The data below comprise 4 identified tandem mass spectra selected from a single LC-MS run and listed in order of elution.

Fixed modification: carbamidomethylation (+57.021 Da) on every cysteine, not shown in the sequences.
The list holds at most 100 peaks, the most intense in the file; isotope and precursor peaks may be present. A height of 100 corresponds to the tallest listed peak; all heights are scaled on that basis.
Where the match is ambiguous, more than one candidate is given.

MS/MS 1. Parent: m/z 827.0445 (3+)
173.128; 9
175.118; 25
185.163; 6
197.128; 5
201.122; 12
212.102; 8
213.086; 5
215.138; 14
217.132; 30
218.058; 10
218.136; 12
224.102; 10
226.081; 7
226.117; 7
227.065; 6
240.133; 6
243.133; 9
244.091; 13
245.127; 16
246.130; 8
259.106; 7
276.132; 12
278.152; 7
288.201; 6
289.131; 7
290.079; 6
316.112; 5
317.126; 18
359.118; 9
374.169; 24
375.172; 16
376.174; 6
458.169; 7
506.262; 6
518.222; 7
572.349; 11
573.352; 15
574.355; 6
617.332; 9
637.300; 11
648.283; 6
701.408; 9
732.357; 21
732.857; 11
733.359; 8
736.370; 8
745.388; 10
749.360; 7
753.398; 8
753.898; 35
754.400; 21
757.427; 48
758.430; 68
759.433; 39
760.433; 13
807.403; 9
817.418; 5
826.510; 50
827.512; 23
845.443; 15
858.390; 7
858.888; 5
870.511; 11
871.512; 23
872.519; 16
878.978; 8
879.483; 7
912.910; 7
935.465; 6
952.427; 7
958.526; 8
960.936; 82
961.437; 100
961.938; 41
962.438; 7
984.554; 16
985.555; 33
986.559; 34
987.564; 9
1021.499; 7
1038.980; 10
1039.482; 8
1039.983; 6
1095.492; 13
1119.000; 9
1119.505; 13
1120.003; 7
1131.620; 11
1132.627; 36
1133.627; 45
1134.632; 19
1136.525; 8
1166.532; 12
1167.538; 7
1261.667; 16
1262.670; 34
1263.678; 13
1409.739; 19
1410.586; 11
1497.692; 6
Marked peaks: 175.118 [y(1)] | 215.138 [a(2)] | 243.133 [b(2)] | 732.357 [y(12)^2+] | 732.857 [y(12)^2+ isotope] | 733.359 [y(12)^2+ 2nd isotope] | 952.427 [y(16)-17^2+] | 960.936 [y(16)^2+] | 961.437 [y(16)^2+ isotope] | 961.938 [y(16)^2+ 2nd isotope] | 962.438 [y(16)^2+ 3rd isotope] | 1021.499 [y(8)] | 1038.980 [y(18)^2+] | 1039.482 [y(18)^2+ isotope] | 1039.983 [y(18)^2+ 2nd isotope] | 1119.000 [y(19)^2+] | 1119.505 [y(9)-17] | 1136.525 [y(9)]
Peptide matches:
#1 LECGVPNMDIVDDEVFEERGR	probable, 90%
Chemical formula: C103H163N29O38S2; Calculated monoisotopic mass: 2478.1155 Da; Mass error: -1.6 ppm; Source protein: trypsin (LOC115589972, A0A671UGD5); Species: Sparus aurata
Probably mixed in: DQDEACQAVMDIMK, charge 2, m/z 827.35; its peaks: 244.091 [b(2)] | 278.152 [y(2)] | 359.118 [b(3)] | 506.262 [y(4)] | 637.300 [y(5)] | 736.370 [y(6)] | 807.403 [y(7)] | 935.465 [y(8)] | 1095.492 [y(9)] | 1166.532 [y(10)]

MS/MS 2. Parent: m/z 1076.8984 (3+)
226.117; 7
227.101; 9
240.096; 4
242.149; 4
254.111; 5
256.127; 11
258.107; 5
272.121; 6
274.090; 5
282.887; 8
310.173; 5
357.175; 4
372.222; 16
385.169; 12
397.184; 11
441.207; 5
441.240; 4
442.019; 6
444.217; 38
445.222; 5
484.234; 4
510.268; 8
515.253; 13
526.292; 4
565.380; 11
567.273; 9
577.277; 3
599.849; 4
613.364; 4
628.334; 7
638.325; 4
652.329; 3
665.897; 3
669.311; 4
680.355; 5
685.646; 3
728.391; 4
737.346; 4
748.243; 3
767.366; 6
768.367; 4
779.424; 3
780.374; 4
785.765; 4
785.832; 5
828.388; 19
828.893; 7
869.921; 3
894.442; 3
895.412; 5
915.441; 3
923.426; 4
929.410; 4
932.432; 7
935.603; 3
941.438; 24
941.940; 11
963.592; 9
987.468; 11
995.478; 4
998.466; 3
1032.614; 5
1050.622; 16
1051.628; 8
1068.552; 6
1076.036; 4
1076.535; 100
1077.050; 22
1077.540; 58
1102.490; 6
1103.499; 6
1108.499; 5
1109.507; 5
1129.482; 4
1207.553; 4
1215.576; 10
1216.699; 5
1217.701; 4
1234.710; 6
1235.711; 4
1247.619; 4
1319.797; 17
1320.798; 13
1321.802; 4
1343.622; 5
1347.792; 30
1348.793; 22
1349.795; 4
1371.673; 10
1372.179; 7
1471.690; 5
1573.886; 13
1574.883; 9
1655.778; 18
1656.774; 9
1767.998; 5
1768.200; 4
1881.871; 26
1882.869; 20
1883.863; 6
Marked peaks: 226.117 [internal APG] | 227.101 [internal PE] | 242.149 [internal QL] | 254.111 [internal SPS-18] | 272.121 [internal SPS] | 357.175 [internal QLD] | 441.207 [internal PSQQ] | 444.217 [y(4)] | 445.222 [y(4) isotope] | 515.253 [y(5)] | 565.380 [b(5)] | 628.334 [y(6)] | 669.311 [internal PSQQLD] | 828.388 [y(15)^2+] | 828.893 [y(15)^2+ isotope] | 932.432 [y(17)-18^2+] | 935.603 [a(9)] | 941.438 [y(17)^2+] | 941.940 [y(17)^2+ isotope] | 963.592 [b(9)] | 987.468 [y(9)] | 1032.614 [b(10)-18] | 1050.622 [b(10)] | 1051.628 [b(10) isotope] | 1102.490 [y(10)] | 1103.499 [y(10) isotope] | 1215.576 [y(11)] | 1216.699 [b(12)-18] | 1217.701 [b(12)-18 isotope] | 1234.710 [b(12)] | 1235.711 [b(12) isotope] | 1319.797 [a(13)] | 1320.798 [a(13) isotope] | 1321.802 [a(13) 2nd isotope] | 1343.622 [y(12)] | 1347.792 [b(13)] | 1348.793 [b(13) isotope] | 1349.795 [b(13) 2nd isotope] | 1471.690 [y(13)] | 1573.886 [b(15)] | 1574.883 [b(15) isotope] | 1655.778 [y(15)] | 1656.774 [y(15) isotope] | 1881.871 [y(17)] | 1882.869 [y(17) isotope] | 1883.863 [y(17) 2nd isotope]
Peptide matches:
#1 IRPVVPSTLSPSIPEPSQQLDTEELAPGDR	probable, 90%
Chemical formula: C140H230N38O49; Calculated monoisotopic mass: 3227.6674 Da; Mass error: +1.9 ppm; Source protein: Ubiquitin carboxyl-terminal hydrolase CYLD (cyldl, A0A671XIW4); Species: Sparus aurata

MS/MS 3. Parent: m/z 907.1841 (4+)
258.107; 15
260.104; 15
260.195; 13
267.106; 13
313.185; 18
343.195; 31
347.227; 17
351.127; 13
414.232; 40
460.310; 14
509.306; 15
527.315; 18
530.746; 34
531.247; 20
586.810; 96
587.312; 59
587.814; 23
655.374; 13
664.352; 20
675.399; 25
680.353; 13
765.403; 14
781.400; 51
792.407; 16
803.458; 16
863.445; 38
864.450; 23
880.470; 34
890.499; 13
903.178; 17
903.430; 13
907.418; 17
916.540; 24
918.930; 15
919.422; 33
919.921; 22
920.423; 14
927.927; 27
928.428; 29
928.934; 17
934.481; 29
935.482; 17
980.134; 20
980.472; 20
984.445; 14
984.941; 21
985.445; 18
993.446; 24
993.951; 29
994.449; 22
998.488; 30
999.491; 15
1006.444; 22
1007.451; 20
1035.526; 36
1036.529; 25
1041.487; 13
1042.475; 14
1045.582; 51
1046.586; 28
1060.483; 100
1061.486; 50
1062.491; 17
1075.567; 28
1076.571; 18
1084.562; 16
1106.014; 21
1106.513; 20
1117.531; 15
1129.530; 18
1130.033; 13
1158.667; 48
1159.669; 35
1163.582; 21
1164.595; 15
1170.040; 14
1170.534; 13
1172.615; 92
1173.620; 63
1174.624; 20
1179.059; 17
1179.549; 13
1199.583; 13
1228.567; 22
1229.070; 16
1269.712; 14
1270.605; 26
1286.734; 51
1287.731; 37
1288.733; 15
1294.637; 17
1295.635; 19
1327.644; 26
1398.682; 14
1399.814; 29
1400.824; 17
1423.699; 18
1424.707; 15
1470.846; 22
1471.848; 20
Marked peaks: 258.107 [internal EAG] | 530.746 [y(9)^2+] | 531.247 [y(9)^2+ isotope] | 918.930 [b(15)-18^2+] | 919.422 [b(15)-17^2+] | 919.921 [b(15)-17^2+ isotope] | 920.423 [b(15)-17^2+ 2nd isotope] | 927.927 [b(15)^2+] | 928.428 [b(15)^2+ isotope] | 928.934 [b(15)^2+ 2nd isotope] | 984.445 [b(16)-18^2+] | 984.941 [b(16)-17^2+] | 985.445 [b(16)-17^2+ isotope] | 993.446 [b(16)^2+] | 993.951 [b(16)^2+ isotope] | 994.449 [b(16)^2+ 2nd isotope] | 1041.487 [b(17)-17^2+] | 1042.475 [y(9)-18] | 1060.483 [y(9)] | 1061.486 [y(9) isotope] | 1062.491 [y(9) 2nd isotope] | 1106.014 [b(18)-17^2+] | 1106.513 [b(18)-17^2+ isotope] | 1170.040 [b(20)-17^2+] | 1170.534 [b(20)-17^2+ isotope] | 1270.605 [y(11)] | 1327.644 [y(12)] | 1398.682 [y(13)]
Peptide matches:
#1 QLHAYEVEYHVLQDEMLEAGPLPDDSDRLDK	probable, 90%
Chemical formula: C158H241N41O55S; Calculated monoisotopic mass: 3624.7042 Da; Mass error: +0.8 ppm; Source protein: TBC1 domain family member 4 (TBC1D4, A0A671USU1); Species: Sparus aurata

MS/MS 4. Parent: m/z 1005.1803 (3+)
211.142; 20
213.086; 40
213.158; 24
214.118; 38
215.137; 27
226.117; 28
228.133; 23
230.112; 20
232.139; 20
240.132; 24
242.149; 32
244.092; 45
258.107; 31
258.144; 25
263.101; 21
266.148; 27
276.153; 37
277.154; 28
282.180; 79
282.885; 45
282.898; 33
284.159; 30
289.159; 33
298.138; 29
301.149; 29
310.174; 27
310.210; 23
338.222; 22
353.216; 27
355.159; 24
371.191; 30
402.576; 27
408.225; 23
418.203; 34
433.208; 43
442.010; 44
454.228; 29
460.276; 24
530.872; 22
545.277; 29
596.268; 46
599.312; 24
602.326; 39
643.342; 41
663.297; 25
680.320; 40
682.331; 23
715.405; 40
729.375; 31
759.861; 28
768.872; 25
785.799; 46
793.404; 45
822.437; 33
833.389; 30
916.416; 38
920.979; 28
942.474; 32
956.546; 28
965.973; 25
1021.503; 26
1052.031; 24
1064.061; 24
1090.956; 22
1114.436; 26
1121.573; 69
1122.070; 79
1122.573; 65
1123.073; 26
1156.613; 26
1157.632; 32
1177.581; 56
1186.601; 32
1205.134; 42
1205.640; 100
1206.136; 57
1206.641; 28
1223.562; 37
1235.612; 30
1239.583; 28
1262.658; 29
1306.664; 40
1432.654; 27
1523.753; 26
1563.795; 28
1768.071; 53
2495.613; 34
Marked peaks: 258.144 [y(2)-18] | 263.101 [b(2)] | 276.153 [y(2)] | 643.342 [b(6)] | 663.297 [y(5)-17] | 680.320 [y(5)] | 793.404 [y(6)] | 1021.503 [y(8)] | 1121.573 [y(20)^2+] | 1122.070 [y(20)^2+ isotope] | 1122.573 [y(20)^2+ 2nd isotope] | 1123.073 [y(20)^2+ 3rd isotope] | 1177.581 [y(21)-17^2+] | 1186.601 [b(11)] | 1235.612 [y(22)^2+] | 1306.664 [y(11)]
Peptide matches:
#1 FDPALVEPGFIVHDVADAVDLIFEQEK	probable, 90%
Chemical formula: C140H209N31O43; Calculated monoisotopic mass: 3012.5121 Da; Mass error: +2.3 ppm; Source protein: Haloacid dehalogenase-like hydrolase domain-containing 5 (LOC115584497, A0A671W056); Species: Sparus aurata

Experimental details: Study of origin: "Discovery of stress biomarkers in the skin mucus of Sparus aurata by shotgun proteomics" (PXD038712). Species: Sparus aurata. Conditions of this sample: material: skin mucus; treatment: hypoxia. Protease used: trypsin. Note that the instrument was Q Exactive.